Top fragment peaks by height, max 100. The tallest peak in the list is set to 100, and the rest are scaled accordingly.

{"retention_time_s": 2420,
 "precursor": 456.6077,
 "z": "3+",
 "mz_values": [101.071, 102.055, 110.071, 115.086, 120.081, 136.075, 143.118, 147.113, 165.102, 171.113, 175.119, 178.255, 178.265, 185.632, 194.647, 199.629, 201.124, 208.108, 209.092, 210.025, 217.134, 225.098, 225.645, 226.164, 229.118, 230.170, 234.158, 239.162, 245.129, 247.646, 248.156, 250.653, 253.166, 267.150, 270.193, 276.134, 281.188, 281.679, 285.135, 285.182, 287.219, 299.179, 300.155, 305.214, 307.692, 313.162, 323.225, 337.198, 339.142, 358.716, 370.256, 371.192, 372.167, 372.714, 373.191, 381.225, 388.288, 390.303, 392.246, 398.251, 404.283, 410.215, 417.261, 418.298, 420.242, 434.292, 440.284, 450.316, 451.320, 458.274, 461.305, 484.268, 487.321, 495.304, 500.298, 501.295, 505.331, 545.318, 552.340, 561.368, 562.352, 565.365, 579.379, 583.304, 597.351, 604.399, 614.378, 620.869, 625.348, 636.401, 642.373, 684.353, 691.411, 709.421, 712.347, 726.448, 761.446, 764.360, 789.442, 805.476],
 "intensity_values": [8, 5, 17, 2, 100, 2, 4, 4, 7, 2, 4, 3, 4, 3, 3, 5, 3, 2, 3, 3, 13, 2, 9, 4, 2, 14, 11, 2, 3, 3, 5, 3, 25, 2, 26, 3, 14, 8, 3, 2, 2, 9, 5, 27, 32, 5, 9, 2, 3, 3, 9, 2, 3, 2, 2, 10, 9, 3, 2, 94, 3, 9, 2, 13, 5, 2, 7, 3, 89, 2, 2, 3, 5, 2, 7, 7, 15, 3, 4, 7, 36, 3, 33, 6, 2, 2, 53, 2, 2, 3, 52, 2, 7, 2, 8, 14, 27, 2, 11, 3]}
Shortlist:
* LRQPFFQK[TMTpro] (prob. 0.98)
Calculated mass: 1366.8046 Da; Precursor error: -2.4 ppm; Bond coverage: 6 of 7
Matched peaks: 101.071 Q immonium, 120.081 F immonium, 199.629 b3 2+, 217.134 internal PF-CO, 226.164 y1 2+, 245.129 internal PF, 248.156 b4 2+, 253.166 b2-NH3, 270.193 b2, 276.134 internal FQ, 281.679 y2-NH3 2+, 305.214 whole tag, 370.256 a3, 381.225 b3-NH3, 398.251 b3, 434.292 y1-NH3, 451.320 y1, 495.304 b4, 561.368 y2-H2O, 562.352 y2-NH3, 579.379 y2, 614.378 a5, 625.348 b5-NH3, 642.373 b5, 709.421 y3-NH3, 726.448 y3, 761.446 a6, 789.442 b6

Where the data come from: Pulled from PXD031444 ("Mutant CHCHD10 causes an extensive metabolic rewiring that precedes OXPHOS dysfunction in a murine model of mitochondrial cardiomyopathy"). Sample source (organism): Mus musculus. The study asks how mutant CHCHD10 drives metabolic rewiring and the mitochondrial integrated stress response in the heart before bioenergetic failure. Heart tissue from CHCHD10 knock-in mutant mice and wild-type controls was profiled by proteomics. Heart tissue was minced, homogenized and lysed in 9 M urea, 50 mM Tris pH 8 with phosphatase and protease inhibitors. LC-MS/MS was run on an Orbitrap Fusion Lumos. Recorded for this sample: material: heart. Protease for the digest: trypsin. Fragment spectra were generated by HCD and measured on Orbitrap Fusion Lumos.